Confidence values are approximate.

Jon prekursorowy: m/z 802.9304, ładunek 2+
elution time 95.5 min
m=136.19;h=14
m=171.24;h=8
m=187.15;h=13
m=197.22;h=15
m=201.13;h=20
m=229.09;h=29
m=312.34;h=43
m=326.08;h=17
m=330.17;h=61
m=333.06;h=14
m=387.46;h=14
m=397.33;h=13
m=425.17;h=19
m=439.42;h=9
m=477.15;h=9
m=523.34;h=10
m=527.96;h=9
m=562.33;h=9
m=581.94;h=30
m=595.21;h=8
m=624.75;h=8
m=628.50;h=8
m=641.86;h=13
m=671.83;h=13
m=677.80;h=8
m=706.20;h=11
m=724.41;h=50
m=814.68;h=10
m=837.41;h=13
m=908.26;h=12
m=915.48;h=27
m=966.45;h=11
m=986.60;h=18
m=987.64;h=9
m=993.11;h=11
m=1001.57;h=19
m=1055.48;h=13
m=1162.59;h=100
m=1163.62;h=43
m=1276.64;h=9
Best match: VETLPVELPEHIASA [fairly confident, 90%]
Modifications: none
Mass error: +0.3 ppm
Explained intensity: 49%
Backbone bonds with an ion: 6 of 14
From protein: Vitellogenin 7 precursor (vtg7, A3KMS4)
Location: 897-911
Organism: Danio rerio
Precursor neutral mass: 1603.846 Da
Specificity: one end was not made by the enzyme
Stretches of unproven order: V1-E2, P5-V6, P9-A15
Ion assignments: 724.41 -> y(7); 837.41 -> y(8) +L; 966.45 -> y(9) +E; 1162.59 -> y(11) +PV; 581.94 -> y(11) 2+; 229.09 -> b(2) +VE; 330.17 -> b(3) +T; 425.17 -> b(4)-H2O; 201.13 -> a(2); 1163.62 -> y(11) isotope

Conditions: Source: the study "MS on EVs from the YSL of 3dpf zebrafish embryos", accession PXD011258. Sample source (organism): Danio rerio. Sample conditions: material: extracellular vesicles. For digestion, trypsin was used. Which instrument and fragmentation? LTQ Orbitrap and HCD. Fragment tolerance: 0.5 m/z.